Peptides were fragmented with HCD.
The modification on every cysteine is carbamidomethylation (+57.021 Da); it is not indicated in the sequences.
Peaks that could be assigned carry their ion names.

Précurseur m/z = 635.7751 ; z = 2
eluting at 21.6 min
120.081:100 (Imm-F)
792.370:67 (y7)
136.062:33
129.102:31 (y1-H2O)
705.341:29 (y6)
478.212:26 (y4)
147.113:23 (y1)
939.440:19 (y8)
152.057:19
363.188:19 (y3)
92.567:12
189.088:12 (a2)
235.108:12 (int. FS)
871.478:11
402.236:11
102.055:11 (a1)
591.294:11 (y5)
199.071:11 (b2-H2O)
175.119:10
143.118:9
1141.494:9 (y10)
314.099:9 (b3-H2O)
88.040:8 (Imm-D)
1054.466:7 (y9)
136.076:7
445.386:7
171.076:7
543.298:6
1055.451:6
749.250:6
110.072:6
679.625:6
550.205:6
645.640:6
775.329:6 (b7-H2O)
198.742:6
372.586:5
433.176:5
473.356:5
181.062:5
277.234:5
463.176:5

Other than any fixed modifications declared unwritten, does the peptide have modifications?
No, none to report.

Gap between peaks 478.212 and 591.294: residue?
Gap: 113.082 | Match: leucine or isoleucine (L/I) | Residue mass: 113.084

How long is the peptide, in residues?
It contains 11 residues.

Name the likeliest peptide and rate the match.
{"ESDFSNLDSEK": "99%"}